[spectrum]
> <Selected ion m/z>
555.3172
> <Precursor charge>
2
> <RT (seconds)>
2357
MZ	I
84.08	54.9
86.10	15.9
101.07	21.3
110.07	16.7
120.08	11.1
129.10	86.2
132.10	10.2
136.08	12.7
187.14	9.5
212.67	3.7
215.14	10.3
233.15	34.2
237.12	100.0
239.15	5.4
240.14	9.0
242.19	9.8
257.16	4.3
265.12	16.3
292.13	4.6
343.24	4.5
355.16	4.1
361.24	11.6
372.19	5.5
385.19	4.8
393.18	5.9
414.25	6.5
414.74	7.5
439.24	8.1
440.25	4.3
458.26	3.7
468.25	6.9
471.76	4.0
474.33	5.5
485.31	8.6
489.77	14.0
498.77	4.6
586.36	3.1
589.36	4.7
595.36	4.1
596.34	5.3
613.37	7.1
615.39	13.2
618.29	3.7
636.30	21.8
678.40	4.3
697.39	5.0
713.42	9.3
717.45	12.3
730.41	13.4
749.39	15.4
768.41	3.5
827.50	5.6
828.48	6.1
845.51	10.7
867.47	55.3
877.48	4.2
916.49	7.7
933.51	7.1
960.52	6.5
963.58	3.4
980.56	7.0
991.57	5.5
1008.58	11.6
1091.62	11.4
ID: TYQKDIKTI, 99%
Modifications: none; Precursor error: +6.3 ppm; Bond coverage: 8 of 8; Protein: Ankyrin repeat domain-containing protein 30B (ANKRD30B, Q9BXX2); Location: 460-468; Measured neutral mass: 1108.620 Da; Order not shown by the fragments: none
Explained peaks:
| m/z | ion |
|---|---|
| 132.10 | y1 |
| 233.15 | y2 |
| 361.24 | y3 |
| 474.33 | y4 |
| 589.36 | y5 |
| 717.45 | y6 |
| 845.51 | y7 |
| 1008.58 | y8 |
| 265.12 | b2 |
| 393.18 | b3 |
| 636.30 | b5 |
| 749.39 | b6 |
| 877.48 | b7 |
| 439.24 | b7(2+) |
| 489.77 | b8(2+) |
| 215.14 | y2-H2O |
| 343.24 | y3-H2O |
| 827.50 | y7-H2O |
| 828.48 | y7-NH3 |
| 414.25 | y7-H2O(2+) |
| 414.74 | y7-NH3(2+) |
| 618.29 | b5-H2O |
| 960.52 | b8-H2O |
| 237.12 | a2 |
| 257.16 | int(QK) |
| 292.13 | int(YQ) |
| 372.19 | int(QKD) |
| 458.26 | int(DIKT) |
| 485.31 | int(KDIK) |
| 84.08 | imm. K-NH3 |
| 86.10 | imm. L/I |
| 101.07 | imm. Q |
| 136.08 | imm. Y |
Probably mixed in: KLHDERVLV (2+), giving b2 242.19, y5 615.39, y6 730.41, y7 867.47, b8 991.57

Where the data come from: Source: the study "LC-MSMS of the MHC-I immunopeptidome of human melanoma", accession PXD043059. Sample: Homo sapiens. Experimental condition: extract: MHC class I immunoprecipitated peptides. Proteolytic digestion was not part of the sample preparation. Recorded on orbitrap.